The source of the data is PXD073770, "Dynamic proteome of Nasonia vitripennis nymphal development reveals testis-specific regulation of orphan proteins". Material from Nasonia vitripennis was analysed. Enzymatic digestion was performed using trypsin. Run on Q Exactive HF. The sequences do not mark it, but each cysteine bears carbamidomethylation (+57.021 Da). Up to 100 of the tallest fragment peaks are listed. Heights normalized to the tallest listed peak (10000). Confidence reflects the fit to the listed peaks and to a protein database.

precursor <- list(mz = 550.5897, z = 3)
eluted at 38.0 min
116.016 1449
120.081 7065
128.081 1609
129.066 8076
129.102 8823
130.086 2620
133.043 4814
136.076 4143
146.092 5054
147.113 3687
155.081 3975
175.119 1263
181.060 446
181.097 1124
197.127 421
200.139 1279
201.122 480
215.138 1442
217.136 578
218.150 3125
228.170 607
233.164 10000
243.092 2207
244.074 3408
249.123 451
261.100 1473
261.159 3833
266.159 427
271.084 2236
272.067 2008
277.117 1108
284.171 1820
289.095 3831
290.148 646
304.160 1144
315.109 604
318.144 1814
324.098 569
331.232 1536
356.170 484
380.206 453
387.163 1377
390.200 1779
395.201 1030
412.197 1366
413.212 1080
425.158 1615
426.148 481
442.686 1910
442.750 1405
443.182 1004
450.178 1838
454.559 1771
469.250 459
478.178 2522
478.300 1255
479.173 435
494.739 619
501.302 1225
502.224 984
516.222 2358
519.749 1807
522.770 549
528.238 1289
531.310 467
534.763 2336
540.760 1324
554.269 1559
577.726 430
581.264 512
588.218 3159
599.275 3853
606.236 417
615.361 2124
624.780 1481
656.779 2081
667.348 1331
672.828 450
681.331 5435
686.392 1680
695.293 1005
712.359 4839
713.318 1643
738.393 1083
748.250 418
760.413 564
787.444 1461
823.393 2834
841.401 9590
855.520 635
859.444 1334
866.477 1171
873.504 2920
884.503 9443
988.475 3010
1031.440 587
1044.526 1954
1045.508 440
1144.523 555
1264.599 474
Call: QCPGYCPTAHFIAK (high, 99%)
Monoisotopic mass: 1648.7490 Da
Error: -1.1 ppm
Order taken from the database: Q1-C2, G4-Y5
Peak annotations:
* 120.08 = immonium F
* 129.10 = y(1)-H2O
* 130.09 = y(1)-NH3
* 133.04 = immonium C(cam)
* 136.08 = immonium Y
* 147.11 = y(1)
* 200.14 = y(2)-H2O
* 201.12 = y(2)-NH3
* 218.15 = y(2)
* 261.10 = a(2)
* 271.08 = b(2)-H2O
* 272.07 = b(2)-NH3
* 289.10 = b(2)
* 315.11 = internal CPG
* 318.14 = internal PGY
* 331.23 = y(3)
* 356.17 = internal AHF
* 425.16 = b(4)-H2O
* 426.15 = b(4)-NH3
* 442.75 = y(8) 2+
* 454.56 = y(12) 3+
* 478.30 = y(4)
* 522.77 = y(9) 2+
* 554.27 = internal PTAHF
* 577.73 = b(10)-H2O 2+
* 588.22 = b(5)-H2O
* 606.24 = b(5)
* 615.36 = y(5)
* 672.83 = y(12)-NH3 2+
* 681.33 = y(12) 2+
* 686.39 = y(6)
* 748.25 = b(6)-H2O
* 787.44 = y(7)
* 866.48 = y(8)-H2O
* 884.50 = y(8)
* 1044.53 = y(9)
* 1264.60 = y(11)